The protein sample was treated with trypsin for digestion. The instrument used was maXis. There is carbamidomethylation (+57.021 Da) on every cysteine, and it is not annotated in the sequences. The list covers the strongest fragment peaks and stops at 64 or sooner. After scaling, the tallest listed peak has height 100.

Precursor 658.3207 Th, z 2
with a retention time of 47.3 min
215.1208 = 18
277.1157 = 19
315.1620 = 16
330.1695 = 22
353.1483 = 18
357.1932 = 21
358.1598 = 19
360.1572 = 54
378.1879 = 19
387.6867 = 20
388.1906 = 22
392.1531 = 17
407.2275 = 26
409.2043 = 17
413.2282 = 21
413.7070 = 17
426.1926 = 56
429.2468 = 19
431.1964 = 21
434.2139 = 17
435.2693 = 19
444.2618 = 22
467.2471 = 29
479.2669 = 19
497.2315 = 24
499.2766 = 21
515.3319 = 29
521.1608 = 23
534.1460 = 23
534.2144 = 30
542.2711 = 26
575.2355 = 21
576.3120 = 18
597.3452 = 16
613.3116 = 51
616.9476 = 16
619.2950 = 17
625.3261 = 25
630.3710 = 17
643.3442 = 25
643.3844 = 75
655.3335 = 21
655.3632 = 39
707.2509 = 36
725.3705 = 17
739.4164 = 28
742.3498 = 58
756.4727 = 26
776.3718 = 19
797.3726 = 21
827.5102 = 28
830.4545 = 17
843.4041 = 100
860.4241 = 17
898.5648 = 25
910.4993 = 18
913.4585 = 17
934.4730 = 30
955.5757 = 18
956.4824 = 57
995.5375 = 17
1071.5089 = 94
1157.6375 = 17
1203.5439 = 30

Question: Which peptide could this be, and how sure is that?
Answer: LMDITEAFGYR
Certainty: very high
Alternatives: nothing close

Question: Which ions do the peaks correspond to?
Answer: 360.1572 = b3 | 542.2711 = y4 | 613.3116 = y5 | 742.3498 = y6 | 843.4041 = y7 | 956.4824 = y8 | 1071.5089 = y9

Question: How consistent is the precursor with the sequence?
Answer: m/z calculated: 658.3212. Resulting error: -0.7 ppm.

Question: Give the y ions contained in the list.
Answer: y4, y5, y6, y7, y8 and y9.

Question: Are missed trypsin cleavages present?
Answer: Count: 0.